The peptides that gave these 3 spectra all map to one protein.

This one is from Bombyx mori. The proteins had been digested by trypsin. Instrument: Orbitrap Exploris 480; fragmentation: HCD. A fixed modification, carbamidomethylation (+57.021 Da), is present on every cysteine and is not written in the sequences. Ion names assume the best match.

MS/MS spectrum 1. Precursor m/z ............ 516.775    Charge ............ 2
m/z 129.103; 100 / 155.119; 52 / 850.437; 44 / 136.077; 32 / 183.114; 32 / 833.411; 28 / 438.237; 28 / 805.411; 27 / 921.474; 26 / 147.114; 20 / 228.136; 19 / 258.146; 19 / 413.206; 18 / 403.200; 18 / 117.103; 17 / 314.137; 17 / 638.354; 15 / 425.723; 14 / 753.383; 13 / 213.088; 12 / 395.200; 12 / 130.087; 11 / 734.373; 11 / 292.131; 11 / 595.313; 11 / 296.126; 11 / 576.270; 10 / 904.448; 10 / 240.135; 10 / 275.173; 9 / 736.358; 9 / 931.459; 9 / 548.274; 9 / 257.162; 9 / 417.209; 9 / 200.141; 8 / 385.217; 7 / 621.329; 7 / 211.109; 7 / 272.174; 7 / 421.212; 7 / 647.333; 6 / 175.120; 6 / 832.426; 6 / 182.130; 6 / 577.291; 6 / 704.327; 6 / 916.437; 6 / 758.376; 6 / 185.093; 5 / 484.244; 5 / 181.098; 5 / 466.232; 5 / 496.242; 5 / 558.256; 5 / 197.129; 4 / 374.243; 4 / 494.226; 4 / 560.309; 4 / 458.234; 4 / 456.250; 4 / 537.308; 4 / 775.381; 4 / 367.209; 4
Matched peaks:
  147.114 y1+ +K
  374.243 y3+ +NI
  560.309 y5+ +GE
  734.373 y7+ +SS
  805.411 y8+ +A
  228.136 b2+ +VQ
  129.103 y1-H2O+
  130.087 y1-NH3+
  916.437 y9-NH3+
  458.234 y9-H2O++
  211.109 b2-NH3+
  200.141 a2+
Likeliest peptide: VQASSGENIK
Est. probability: 99%
Alternatives: -

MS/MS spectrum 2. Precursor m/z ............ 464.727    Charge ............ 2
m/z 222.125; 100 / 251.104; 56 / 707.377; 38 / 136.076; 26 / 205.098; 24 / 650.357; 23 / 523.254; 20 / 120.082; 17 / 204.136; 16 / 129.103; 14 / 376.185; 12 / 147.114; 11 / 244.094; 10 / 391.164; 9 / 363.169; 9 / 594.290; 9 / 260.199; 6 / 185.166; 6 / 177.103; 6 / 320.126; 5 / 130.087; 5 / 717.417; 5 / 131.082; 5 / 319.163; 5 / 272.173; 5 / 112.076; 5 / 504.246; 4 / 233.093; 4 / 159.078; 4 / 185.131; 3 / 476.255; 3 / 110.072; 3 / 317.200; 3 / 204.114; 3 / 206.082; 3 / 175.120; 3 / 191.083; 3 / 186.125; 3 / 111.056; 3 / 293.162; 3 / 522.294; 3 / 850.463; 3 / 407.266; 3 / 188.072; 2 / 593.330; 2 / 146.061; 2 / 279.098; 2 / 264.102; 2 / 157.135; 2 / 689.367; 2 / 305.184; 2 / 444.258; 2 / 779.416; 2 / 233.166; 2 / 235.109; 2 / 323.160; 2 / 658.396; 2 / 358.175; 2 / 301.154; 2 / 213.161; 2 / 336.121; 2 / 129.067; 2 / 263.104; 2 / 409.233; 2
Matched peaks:
  147.114 y1+ +K
  260.199 y2+ +I
  407.266 y3+ +F
  522.294 y4+ +D
  593.330 y5+ +A
  650.357 y6+ +G
  279.098 b2+ +DY
  336.121 b3+ +G
  129.103 y1-H2O+
  130.087 y1-NH3+
  251.104 a2+
  244.094 internal GAD
  376.185 internal DFI
  391.164 internal GADF
  120.082 immonium F
  136.076 immonium Y
Likeliest peptide: DYGADFIK
Est. probability: 99%
Alternatives: -

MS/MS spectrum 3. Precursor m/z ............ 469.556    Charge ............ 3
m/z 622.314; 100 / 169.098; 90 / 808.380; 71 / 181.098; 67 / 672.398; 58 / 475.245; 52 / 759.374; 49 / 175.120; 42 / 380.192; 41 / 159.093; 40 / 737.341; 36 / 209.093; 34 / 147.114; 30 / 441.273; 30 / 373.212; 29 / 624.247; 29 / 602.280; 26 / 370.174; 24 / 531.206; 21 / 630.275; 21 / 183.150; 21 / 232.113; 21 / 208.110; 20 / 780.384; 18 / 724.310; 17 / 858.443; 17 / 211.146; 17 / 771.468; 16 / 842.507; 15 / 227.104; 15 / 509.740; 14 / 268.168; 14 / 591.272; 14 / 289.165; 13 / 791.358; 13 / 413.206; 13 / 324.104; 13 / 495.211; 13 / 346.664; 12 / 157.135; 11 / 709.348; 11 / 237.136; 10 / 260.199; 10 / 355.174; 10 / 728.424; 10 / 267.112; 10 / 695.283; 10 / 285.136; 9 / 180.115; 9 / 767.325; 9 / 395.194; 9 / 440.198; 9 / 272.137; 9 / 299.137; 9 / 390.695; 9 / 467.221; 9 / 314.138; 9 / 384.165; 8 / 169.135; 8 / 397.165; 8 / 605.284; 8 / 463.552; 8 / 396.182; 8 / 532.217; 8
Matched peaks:
  175.120 y1+ +R
  289.165 y2+ +N
  475.245 y3+ +W
  622.314 y4+ +F
  759.374 y5+ +H
  380.192 y5++
  858.443 y6+ +V
  509.740 y7++ +C
  591.272 y8++ +Y
  272.137 y2-NH3+
  605.284 y4-NH3+
  208.110 b2-H2O+
  209.093 b2-NH3+
  531.206 b4-H2O+
  630.275 b5-H2O+
  463.552 parent-H2O+++
  159.093 immonium W
Likeliest peptide: QPYCVHFWNR
Est. probability: 99%
Alternatives: -

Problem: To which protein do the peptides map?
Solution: Gem-associated protein 5 (A0A8R2DLY2).

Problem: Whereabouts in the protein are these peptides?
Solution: QPYCVHFWNR (52-61), VQASSGENIK (929-938), DYGADFIK (958-965).

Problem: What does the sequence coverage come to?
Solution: covered=28; length=1226 residues; coverage=2%